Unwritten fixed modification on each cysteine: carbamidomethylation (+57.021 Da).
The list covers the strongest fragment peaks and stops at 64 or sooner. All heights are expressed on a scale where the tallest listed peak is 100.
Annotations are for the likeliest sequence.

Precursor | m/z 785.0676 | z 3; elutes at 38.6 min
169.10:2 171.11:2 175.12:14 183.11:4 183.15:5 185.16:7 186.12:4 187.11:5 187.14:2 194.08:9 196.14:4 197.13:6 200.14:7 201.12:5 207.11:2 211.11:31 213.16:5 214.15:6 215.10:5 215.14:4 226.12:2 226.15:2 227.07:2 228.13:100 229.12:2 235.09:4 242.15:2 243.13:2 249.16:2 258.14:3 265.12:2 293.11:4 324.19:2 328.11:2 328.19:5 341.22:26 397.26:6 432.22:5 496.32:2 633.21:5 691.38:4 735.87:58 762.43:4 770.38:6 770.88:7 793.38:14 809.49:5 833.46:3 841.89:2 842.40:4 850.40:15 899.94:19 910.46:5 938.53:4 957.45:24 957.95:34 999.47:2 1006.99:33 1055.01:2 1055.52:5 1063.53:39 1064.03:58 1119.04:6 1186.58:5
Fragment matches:
| m/z | ion |
|---|---|
| 175.12 | y1+ |
| 432.22 | y4+ |
| 910.46 | y8+ |
| 1186.58 | y10+ |
| 735.87 | y13++ |
| 793.38 | y14++ |
| 850.40 | y15++ |
| 899.94 | y16++ |
| 957.45 | y17++ |
| 1006.99 | y18++ |
| 1063.53 | y19++ |
| 228.13 | b2+ |
| 341.22 | b3+ |
| 841.89 | y15-NH3++ |
| 1055.01 | y19-NH3++ |
| 1119.04 | y20-NH3++ |
| 211.11 | b2-NH3+ |
| 324.19 | b3-NH3+ |
| 200.14 | a2+ |
| 185.16 | int. IV-CO |
| 187.11 | int. VD-CO |
| 187.14 | int. TI-CO |
| 197.13 | int. TI-H2O |
| 213.16 | int. IV |
| 214.15 | int. QI-CO |
| 215.10 | int. VD |
| 215.14 | int. TI |
| 242.15 | int. QI |
| 265.12 | int. TY |
| 328.19 | int. IVD |
| 957.95 | y17++ 13C |
| 1055.52 | y19-NH3++ 13C |
| 1064.03 | y19++ 13C |
First choice: VQIVDVNN[Deamidated]GARFETYTIAGER
Estimated confidence: confident
Other candidates: nothing close
Intensity explained: 83%
Cleavages seen: 11 of 20
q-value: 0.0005
Protein: Aspartate 1-decarboxylase (panD, A0AAQ2UB08)
Protein's organism: Roseburia intestinalis
Observed mass: 2352.181 Da

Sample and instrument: Sample origin: Roseburia intestinalis L1-82. Sample details: strain: L1-82; genome: PRJNA30005; medium: YCFA with 0.5% acetylated galactoglucomannan; time: mid-exponential phase. The protein sample was treated with trypsin for digestion. Which instrument and fragmentation? Q Exactive and HCD.